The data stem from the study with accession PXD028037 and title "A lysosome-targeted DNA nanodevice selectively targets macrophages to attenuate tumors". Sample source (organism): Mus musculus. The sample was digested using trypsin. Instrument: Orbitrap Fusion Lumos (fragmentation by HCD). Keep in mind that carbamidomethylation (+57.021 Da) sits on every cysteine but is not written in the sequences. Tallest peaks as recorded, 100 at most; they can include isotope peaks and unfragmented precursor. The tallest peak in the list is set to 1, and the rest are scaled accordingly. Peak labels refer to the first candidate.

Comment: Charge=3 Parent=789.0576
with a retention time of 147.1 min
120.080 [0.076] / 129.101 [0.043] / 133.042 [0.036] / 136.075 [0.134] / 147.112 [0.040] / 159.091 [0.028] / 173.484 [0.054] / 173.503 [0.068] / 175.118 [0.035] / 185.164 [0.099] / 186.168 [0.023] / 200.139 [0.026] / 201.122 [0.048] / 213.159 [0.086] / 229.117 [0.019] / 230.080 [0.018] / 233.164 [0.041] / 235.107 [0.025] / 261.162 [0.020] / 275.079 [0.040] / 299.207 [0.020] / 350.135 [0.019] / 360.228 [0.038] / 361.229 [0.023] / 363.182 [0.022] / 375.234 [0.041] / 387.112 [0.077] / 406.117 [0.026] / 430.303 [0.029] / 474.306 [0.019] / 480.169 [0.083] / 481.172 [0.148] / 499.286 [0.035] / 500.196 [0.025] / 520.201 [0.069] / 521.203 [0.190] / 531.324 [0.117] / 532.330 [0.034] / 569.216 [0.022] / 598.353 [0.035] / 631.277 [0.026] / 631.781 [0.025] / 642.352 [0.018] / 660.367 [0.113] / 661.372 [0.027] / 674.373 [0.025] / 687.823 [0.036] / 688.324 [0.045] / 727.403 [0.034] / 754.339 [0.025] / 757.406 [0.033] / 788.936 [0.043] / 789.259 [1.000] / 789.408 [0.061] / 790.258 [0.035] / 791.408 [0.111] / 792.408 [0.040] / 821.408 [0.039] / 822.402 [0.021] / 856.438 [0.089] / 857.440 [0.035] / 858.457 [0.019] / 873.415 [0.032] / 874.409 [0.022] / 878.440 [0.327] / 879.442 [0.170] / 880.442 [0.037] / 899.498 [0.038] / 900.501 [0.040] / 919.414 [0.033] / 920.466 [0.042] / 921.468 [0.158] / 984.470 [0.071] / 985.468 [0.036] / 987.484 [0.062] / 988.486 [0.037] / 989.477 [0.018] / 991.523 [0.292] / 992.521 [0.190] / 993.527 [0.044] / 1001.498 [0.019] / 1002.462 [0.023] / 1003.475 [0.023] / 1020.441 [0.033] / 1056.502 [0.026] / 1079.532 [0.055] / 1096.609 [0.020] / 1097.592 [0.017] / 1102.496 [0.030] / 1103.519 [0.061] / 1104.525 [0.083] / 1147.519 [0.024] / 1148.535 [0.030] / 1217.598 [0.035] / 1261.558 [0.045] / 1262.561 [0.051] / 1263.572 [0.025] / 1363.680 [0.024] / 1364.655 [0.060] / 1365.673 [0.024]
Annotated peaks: [(133.042, "immonium C(cam)"), (175.118, "y1"), (200.139, "b2"), (299.207, "b3"), (375.234, "y3"), (474.306, "y4"), (499.286, "b5"), (531.324, "y5"), (532.330, "y5+i"), (598.353, "b6"), (631.277, "b11^2"), (631.781, "b11^2+i"), (642.352, "y6-H2O"), (660.367, "y6"), (661.372, "y6+i"), (687.823, "b12^2"), (688.324, "b12^2+i"), (727.403, "b7"), (791.408, "y7"), (792.408, "y7+i"), (856.438, "b8"), (857.440, "b8+i"), (878.440, "y8"), (879.442, "y8+i"), (880.442, "y8+2i"), (987.484, "b9"), (988.486, "b9+i"), (991.523, "y9"), (992.521, "y9+i"), (993.527, "y9+2i"), (1147.519, "b10"), (1261.558, "b11"), (1262.561, "b11+i"), (1263.572, "b11+2i")]
Leading candidate: KAVAEVEEMCNILSMEGVTVR
Assignment confidence: 99%
Modifications: only the fixed ones
Elemental formula: C98H169N27O34S3
Calculated monoisotopic mass: 2364.1487 Da
Backbone bonds with an ion: 17 of 20
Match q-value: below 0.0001
Protein match: Glycine amidinotransferase, mitochondrial (Gatm, Q9D964)
Position in protein: 122-142